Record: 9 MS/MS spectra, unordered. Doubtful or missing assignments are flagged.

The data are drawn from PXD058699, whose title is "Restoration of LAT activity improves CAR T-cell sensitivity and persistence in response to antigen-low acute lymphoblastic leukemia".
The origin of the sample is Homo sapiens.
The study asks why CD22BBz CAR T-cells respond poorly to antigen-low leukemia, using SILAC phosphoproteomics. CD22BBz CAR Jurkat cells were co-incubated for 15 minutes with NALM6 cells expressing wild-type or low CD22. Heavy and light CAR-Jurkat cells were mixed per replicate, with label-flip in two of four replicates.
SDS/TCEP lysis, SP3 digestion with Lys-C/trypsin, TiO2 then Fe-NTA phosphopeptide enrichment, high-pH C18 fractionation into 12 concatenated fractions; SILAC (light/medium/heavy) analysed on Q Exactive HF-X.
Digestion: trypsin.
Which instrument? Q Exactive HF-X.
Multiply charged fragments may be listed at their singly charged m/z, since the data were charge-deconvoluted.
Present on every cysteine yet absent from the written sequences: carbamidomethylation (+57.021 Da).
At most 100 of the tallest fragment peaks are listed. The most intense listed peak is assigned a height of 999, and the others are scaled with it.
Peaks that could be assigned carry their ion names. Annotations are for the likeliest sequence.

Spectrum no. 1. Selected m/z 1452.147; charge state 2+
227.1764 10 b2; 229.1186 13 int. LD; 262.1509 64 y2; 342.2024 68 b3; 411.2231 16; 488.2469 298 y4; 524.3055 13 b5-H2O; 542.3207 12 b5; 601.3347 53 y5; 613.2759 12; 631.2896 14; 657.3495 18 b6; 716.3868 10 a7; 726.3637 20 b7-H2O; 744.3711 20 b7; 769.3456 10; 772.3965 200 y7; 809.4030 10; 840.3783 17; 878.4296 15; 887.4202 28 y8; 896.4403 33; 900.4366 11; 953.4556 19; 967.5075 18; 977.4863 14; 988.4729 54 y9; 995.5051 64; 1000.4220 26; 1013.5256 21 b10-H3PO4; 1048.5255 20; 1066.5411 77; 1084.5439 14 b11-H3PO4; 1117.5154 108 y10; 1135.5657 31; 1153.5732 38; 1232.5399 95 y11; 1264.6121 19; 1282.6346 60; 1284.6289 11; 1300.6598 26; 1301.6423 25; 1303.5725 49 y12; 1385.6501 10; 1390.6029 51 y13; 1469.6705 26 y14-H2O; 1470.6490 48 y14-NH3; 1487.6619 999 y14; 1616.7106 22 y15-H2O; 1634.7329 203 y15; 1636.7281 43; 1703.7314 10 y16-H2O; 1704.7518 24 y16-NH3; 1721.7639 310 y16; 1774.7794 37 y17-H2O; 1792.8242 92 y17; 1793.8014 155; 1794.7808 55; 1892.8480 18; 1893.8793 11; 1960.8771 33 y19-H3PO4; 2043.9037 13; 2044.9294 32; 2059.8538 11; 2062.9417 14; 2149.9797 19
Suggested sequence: LLDLSDSTS[+79.9663]VASFPSADETDGNLPESR (confidence 65%); or LLDLSDST[+79.9663]SVASFPSADETDGNLPESR (confidence 25%); or LLDLSDS[+79.9663]TSVASFPSADETDGNLPESR (confidence 5%)

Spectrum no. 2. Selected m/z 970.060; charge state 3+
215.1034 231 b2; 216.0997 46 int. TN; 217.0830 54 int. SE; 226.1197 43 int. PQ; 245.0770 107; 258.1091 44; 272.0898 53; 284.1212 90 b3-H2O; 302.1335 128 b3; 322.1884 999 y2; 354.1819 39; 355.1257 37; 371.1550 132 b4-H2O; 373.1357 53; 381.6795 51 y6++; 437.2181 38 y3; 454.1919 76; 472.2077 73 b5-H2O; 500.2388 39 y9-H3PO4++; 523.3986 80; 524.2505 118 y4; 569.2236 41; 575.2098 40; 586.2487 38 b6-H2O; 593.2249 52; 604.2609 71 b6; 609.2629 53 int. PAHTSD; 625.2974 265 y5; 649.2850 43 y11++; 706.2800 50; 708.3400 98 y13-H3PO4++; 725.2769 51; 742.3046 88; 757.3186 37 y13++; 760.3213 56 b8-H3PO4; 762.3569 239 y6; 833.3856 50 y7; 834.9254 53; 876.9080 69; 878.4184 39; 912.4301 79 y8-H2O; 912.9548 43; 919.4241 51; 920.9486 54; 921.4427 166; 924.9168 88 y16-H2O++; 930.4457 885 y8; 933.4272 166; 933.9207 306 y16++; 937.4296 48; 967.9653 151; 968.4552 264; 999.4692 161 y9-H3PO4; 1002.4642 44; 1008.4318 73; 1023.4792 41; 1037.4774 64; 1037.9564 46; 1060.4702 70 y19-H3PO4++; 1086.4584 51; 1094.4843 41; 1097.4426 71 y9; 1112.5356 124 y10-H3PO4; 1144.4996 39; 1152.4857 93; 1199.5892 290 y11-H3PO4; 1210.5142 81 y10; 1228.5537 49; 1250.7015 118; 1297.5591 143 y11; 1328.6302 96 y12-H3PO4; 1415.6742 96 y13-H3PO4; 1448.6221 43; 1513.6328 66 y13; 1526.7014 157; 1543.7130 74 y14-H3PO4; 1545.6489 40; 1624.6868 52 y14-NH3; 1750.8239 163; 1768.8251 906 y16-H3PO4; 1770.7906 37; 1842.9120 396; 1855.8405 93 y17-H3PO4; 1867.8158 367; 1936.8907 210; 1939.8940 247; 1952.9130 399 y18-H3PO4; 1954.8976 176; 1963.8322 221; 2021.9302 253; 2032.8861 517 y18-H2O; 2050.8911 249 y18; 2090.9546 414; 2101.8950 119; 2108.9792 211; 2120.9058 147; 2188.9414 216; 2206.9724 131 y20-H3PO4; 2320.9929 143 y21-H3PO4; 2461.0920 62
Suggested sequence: VDSSTNSS[+79.9663]PSPQQSESLS[+79.9663]PAHTSDFR (confidence 90%); or VDSSTNSSPS[+79.9663]PQQSESLS[+79.9663]PAHTSDFR (confidence 5%)

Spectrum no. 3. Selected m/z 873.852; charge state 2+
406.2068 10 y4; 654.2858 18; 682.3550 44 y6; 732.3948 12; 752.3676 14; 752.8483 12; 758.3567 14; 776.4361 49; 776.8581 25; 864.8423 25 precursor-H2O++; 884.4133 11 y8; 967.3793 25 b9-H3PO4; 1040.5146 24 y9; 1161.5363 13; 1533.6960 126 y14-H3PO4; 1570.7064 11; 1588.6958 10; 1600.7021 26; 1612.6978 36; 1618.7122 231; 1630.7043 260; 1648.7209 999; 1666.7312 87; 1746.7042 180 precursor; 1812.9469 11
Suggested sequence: DSYS[+79.9663]SSRSDLYSSGR (confidence 25%); or DS[+79.9663]YSSSRSDLYSSGR (confidence 25%); or DSYSS[+79.9663]SRSDLYSSGR (confidence 20%); or DSYSSS[+79.9663]RSDLYSSGR (confidence 15%)

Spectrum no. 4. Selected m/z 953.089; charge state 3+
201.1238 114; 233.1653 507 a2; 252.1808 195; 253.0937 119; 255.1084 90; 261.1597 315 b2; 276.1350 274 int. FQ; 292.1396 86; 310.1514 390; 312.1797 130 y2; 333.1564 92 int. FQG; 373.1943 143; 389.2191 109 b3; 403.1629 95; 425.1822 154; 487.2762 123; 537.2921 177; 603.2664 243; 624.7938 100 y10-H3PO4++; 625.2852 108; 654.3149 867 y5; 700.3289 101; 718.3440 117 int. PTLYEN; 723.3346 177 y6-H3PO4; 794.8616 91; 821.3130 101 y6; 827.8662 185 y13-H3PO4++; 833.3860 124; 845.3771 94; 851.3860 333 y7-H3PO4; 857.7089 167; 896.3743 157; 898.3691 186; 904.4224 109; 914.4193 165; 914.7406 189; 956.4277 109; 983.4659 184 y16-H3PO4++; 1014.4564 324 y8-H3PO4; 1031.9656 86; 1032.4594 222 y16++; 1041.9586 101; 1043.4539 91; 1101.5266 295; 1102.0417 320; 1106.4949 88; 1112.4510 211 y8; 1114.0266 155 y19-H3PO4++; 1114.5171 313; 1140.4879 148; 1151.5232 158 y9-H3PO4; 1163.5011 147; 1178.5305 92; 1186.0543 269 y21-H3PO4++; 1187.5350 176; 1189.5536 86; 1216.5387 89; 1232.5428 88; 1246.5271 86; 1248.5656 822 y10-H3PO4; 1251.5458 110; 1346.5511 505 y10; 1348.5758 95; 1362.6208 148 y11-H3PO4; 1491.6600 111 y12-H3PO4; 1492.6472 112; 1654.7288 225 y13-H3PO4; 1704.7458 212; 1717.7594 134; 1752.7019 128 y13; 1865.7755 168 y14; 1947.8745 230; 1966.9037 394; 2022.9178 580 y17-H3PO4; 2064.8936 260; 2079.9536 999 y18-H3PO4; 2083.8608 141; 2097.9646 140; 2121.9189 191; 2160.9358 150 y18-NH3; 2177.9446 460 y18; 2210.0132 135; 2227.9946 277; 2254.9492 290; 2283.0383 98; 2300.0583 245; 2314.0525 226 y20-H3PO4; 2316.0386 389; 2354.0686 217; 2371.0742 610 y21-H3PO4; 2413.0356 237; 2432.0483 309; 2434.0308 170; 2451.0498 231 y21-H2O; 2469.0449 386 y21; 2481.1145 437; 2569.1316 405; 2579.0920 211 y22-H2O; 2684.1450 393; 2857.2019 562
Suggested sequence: IFQGSFGGPTLYENPHYQS[+79.9663]PNMHR (confidence 99%)
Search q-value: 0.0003

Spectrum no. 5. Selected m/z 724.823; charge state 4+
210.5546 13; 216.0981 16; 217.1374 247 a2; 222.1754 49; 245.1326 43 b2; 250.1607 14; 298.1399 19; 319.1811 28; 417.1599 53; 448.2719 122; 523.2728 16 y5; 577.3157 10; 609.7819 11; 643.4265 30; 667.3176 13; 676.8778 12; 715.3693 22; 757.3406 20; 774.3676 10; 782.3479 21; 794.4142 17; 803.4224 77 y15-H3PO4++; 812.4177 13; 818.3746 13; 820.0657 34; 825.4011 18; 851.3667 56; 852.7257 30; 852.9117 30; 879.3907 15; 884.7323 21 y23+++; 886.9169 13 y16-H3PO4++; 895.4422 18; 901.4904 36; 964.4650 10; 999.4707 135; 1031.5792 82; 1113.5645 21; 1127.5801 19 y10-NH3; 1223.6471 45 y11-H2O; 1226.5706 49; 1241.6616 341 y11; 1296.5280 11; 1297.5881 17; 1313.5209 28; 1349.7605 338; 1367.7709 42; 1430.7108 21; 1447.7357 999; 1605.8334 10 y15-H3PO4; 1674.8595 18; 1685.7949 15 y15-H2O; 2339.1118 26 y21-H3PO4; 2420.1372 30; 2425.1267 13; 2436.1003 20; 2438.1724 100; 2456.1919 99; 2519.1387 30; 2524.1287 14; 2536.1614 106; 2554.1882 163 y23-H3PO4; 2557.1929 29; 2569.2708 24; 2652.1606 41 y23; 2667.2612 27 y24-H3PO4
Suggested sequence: MITNSLNHDS[+79.9663]PPST[+79.9663]PPRRPDTSTSK (confidence 60%); or MITNSLNHDS[+79.9663]PPS[+79.9663]TPPRRPDTSTSK (confidence 20%); or other (confidence 20%)

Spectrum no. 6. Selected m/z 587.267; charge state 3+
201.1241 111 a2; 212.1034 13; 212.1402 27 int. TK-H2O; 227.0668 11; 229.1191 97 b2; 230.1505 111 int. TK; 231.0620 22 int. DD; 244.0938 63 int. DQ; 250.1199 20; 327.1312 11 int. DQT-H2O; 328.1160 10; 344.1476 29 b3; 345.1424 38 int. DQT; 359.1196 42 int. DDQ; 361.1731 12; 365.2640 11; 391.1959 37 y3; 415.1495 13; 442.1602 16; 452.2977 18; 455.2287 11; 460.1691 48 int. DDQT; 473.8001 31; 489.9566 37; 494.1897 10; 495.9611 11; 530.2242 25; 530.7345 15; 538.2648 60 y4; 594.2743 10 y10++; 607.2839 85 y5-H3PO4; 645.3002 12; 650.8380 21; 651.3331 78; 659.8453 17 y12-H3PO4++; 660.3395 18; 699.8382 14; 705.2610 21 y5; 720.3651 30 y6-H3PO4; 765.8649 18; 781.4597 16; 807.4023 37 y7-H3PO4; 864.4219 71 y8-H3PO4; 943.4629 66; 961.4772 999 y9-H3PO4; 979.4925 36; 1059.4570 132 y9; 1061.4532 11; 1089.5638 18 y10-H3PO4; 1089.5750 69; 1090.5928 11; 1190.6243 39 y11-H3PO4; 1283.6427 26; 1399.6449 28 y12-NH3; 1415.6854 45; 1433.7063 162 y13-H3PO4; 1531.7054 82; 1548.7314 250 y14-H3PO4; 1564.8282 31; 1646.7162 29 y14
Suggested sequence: LDDQTKPGSLS[+79.9663]FSER (confidence 98%)
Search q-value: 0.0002

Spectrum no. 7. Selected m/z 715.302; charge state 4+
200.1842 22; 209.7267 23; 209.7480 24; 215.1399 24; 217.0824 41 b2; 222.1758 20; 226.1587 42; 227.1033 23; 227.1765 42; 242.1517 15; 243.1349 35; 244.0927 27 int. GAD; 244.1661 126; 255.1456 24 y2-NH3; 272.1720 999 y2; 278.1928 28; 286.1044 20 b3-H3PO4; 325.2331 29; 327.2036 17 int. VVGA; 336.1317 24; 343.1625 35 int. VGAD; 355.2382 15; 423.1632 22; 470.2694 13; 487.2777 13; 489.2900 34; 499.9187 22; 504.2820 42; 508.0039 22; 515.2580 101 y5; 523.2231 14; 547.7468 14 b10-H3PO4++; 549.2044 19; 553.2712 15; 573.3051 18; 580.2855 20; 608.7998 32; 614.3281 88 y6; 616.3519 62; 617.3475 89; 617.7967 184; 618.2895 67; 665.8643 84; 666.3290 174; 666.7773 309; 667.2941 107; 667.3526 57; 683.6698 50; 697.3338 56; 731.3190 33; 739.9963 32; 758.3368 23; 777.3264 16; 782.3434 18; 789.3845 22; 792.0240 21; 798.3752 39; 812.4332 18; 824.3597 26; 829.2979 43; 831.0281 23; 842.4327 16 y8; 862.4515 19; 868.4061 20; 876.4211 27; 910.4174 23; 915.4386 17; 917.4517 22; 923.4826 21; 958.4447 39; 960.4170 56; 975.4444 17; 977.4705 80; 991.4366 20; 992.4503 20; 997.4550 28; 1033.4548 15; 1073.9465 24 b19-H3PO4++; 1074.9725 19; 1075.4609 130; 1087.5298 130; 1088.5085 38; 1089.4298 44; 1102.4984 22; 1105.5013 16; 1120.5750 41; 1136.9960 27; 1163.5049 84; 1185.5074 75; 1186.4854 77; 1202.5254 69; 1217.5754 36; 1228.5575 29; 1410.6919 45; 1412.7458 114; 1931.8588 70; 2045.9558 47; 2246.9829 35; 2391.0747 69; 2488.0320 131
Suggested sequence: SES[+79.9663]GTDLREHS[+79.9663]PSESEKEVVGADPR (confidence 25%); or SESGTDLREHS[+79.9663]PSES[+79.9663]EKEVVGADPR (confidence 15%); or SESGTDLREHS[+79.9663]PS[+79.9663]ESEKEVVGADPR (confidence 15%); or SES[+79.9663]GTDLREHSPSES[+79.9663]EKEVVGADPR (confidence 10%); or other (confidence 35%)

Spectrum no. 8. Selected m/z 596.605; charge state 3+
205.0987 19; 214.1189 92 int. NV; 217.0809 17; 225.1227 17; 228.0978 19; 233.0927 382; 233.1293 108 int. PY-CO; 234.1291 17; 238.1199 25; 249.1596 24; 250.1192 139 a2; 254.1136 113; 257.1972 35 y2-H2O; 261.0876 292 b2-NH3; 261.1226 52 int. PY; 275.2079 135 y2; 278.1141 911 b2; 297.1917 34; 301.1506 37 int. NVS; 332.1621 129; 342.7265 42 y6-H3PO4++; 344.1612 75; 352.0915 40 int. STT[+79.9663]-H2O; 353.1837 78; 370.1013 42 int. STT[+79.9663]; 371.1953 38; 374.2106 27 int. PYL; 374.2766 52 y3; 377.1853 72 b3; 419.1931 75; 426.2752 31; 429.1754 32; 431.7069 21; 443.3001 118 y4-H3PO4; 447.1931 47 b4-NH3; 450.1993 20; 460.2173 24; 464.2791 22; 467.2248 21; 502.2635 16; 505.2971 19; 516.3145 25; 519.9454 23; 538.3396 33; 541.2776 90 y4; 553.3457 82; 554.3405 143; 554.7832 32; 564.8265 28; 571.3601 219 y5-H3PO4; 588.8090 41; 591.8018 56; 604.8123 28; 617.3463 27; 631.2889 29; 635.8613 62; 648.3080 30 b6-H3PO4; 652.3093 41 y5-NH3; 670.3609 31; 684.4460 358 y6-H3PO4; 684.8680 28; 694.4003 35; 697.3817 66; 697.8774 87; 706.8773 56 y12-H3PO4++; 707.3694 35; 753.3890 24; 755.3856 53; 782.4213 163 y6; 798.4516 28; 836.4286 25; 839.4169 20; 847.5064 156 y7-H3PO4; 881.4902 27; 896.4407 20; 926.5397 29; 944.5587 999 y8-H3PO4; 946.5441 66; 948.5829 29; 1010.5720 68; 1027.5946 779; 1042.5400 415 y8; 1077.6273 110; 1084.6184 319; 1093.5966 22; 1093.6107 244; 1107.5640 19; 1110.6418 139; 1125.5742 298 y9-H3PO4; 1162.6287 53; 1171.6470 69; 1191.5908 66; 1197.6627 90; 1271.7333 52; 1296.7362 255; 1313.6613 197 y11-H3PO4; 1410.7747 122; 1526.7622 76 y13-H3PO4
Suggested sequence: YNVSTT[+79.9663]PYLQS[+79.9663]VKK (confidence 75%); or YNVS[+79.9663]TTPYLQS[+79.9663]VKK (confidence 20%)

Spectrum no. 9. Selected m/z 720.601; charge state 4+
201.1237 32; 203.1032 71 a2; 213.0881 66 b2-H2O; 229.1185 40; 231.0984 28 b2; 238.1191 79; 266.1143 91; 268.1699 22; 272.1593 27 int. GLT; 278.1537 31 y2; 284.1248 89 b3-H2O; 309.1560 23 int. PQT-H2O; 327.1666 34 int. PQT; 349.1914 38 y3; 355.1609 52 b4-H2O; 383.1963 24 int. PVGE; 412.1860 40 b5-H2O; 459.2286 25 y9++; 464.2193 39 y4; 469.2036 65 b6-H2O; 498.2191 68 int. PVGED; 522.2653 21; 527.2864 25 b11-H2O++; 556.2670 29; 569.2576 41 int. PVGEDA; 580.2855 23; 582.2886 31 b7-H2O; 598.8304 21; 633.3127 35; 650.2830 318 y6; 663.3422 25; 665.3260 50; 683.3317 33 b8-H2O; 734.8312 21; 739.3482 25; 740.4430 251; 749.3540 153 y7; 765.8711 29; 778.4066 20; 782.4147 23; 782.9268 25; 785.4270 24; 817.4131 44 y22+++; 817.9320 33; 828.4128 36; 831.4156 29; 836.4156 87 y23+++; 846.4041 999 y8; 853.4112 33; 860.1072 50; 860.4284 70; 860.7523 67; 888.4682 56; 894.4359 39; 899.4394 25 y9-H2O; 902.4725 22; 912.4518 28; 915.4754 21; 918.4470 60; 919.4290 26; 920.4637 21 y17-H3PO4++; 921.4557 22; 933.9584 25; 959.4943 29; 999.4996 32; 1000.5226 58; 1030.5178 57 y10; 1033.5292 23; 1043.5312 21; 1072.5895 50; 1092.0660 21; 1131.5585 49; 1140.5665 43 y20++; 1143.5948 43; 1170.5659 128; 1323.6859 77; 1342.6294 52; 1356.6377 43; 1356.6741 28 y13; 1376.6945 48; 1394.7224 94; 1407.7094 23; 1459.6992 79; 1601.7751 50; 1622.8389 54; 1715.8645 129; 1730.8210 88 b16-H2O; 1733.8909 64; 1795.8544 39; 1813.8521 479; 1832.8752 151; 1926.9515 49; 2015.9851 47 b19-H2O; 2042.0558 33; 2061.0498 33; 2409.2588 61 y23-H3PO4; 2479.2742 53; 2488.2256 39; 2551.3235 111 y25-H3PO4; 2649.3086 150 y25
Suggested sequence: ETAAGGLTLKEERS[+79.9663]PQTLAPVGEDAMK (confidence 90%); or ETAAGGLT[+79.9663]LKEERSPQTLAPVGEDAMK (confidence 5%)